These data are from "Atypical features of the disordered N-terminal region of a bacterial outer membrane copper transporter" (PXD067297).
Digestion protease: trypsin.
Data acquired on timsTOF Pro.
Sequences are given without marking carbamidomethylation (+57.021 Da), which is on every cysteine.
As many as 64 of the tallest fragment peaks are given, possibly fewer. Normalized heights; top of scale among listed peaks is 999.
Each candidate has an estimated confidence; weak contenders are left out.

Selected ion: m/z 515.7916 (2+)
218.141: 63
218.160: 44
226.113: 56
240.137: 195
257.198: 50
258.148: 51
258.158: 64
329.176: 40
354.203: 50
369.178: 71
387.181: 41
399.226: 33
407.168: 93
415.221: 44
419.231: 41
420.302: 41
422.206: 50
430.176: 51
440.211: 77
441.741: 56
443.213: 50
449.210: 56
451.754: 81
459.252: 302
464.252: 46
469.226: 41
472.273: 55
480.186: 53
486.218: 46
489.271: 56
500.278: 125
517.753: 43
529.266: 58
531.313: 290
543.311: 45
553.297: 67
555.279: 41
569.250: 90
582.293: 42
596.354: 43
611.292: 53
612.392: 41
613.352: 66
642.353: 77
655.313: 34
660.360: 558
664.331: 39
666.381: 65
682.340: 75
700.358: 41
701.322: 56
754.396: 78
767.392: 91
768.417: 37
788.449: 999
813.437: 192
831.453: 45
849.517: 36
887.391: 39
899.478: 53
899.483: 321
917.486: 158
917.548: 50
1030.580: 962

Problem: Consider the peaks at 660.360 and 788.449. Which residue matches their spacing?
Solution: The two peaks differ by 128.089; this matches lysine (K), residue mass 128.095.

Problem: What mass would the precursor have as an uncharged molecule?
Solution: (m/z − 1.00728) × 2 = 1029.569 Da.

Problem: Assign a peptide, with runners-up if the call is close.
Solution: LEKELAEAK, 99%

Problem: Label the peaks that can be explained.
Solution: y5 531.31; y6 660.36; y7 788.45; y8 917.49; y8^2 459.25; b4 500.28; b5 613.35; b7 813.44; y3-H2O 329.18; y6-H2O 642.35; y8-H2O 899.48; b3-NH3 354.20; b6-H2O 666.38; p 1030.58; internal ELAE 443.21

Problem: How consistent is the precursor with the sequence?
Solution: Calculated m/z 515.7926 implies an error of -1.9 ppm.

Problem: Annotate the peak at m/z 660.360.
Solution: Ion y6 is the peak at m/z 660.360: the last 6 residues (ELAEAK), charge 1+.

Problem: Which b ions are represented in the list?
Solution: b4, b5 and b7.

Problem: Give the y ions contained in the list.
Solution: y5, y6, y7 and y8.